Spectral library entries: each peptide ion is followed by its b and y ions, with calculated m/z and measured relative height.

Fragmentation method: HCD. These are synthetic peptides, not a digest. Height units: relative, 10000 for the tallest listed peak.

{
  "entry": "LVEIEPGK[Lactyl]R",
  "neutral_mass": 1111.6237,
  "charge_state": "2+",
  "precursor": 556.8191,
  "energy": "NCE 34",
  "masses": [175.119, 213.160, 265.158, 342.202, 432.257, 455.286, 500.277, 529.309, 658.352, 771.436, 900.479, 999.547],
  "heights": [2220, 3884, 1296, 2534, 453, 222, 914, 10000, 3611, 4089, 9336, 1002],
  "annotation": ["y1", "b2", "y4(2+)", "b3", "y3", "b4", "y8(2+)", "y4", "y5", "y6", "y7", "y8"]
}

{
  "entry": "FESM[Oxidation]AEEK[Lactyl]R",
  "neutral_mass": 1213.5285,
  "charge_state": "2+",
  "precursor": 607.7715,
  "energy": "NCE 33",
  "masses": [175.119, 277.118, 352.682, 364.150, 375.235, 426.200, 469.716, 504.278, 511.186, 534.237, 582.223, 633.320, 704.357, 711.265, 840.308, 851.393, 938.425, 1067.467],
  "heights": [1764, 4202, 70, 1091, 2761, 515, 726, 2979, 135, 56, 81, 4397, 10000, 30, 30, 1713, 7617, 1221],
  "annotation": ["y1", "b2", "y5(2+)", "b3", "y2", "y6(2+)", "y7(2+)", "y3", "b4", "y8(2+)", "b5", "y4", "y5", "b6", "b7", "y6", "y7", "y8"]
}

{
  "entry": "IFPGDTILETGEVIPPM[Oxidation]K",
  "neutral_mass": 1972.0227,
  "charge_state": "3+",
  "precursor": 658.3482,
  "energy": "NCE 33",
  "masses": [147.113, 244.631, 261.160, 294.148, 391.201, 488.254, 530.261, 601.338, 615.326, 631.309, 700.406, 744.393, 829.449, 857.477, 886.470, 986.519, 987.518, 1116.561, 1229.645, 1273.631, 1372.699],
  "heights": [342, 281, 997, 389, 1127, 10000, 270, 1570, 93, 284, 402, 576, 304, 604, 594, 159, 548, 409, 326, 222, 109],
  "annotation": ["y1", "y4(2+)", "b2", "y2", "y3", "y4", "b5", "y5", "y11(2+)", "b6", "y6", "b7", "y7", "b8", "y8", "b9", "y9", "y10", "y11", "b12", "b13"]
}

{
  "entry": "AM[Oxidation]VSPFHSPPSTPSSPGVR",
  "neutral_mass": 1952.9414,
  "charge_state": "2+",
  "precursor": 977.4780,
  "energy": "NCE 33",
  "masses": [175.119, 219.080, 318.148, 405.180, 428.262, 515.294, 541.285, 649.301, 653.331, 699.378, 775.392, 786.360, 800.426, 818.908, 868.442, 873.392, 984.511, 1081.564, 1168.596, 1305.655, 1452.723, 1549.776, 1636.808],
  "heights": [374, 814, 324, 587, 674, 179, 1060, 324, 412, 1075, 963, 568, 265, 586, 247, 1002, 1119, 10000, 4219, 1351, 346, 1169, 294],
  "annotation": ["y1", "b2", "b3", "b4", "y4", "y5", "y11(2+)", "b6", "y13(2+)", "y7", "y15(2+)", "b7", "y8", "y16(2+)", "y17(2+)", "b8", "y10", "y11", "y12", "y13", "y14", "y15", "y16"]
}

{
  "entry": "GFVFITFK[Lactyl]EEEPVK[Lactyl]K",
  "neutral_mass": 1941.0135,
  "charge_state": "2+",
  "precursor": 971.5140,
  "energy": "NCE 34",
  "masses": [147.113, 205.097, 304.166, 347.229, 451.234, 543.350, 672.393, 930.478, 1130.594, 1277.662, 1378.710, 1399.678, 1491.794],
  "heights": [4385, 2864, 10000, 3013, 842, 6064, 1735, 1855, 1207, 1113, 3679, 2834, 1260],
  "annotation": ["y1", "b2", "b3", "y2", "b4", "y4", "y5", "y7", "y8", "y9", "y10", "b11", "y11"]
}

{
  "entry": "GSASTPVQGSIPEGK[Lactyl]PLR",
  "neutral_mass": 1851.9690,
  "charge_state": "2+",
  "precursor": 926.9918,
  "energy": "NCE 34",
  "masses": [175.119, 216.098, 385.256, 642.393, 868.489, 981.573, 1068.605, 1125.626, 1253.685, 1352.753, 1449.806, 1550.854],
  "heights": [6001, 489, 1786, 2354, 10000, 695, 1357, 5898, 3213, 941, 7720, 746],
  "annotation": ["y1", "b3", "y3", "y5", "y7", "y8", "y9", "y10", "y11", "y12", "y13", "y14"]
}

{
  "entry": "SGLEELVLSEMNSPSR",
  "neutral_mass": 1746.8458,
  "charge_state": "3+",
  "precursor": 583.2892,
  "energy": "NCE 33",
  "masses": [145.061, 175.119, 180.106, 258.145, 262.151, 359.204, 387.187, 446.236, 516.230, 560.277, 560.279, 629.314, 691.319, 728.383, 820.362, 841.467, 907.394, 1020.478],
  "heights": [812, 2184, 701, 2020, 892, 3745, 1511, 4324, 2467, 10000, 10000, 4844, 7300, 3215, 3777, 389, 8027, 3594],
  "annotation": ["b2", "y1", "y3(2+)", "b3", "y2", "y3", "b4", "y4", "b5", "y10(2+)", "y5", "b6", "y6", "b7", "y7", "b8", "y8", "y9"]
}

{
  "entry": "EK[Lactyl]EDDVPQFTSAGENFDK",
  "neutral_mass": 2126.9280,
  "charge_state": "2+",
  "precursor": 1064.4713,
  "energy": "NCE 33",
  "masses": [330.166, 523.251, 709.315, 780.352, 867.384, 1340.612],
  "heights": [3542, 1697, 1880, 2223, 1907, 10000],
  "annotation": ["b2", "y4", "y6", "y7", "y8", "y12"]
}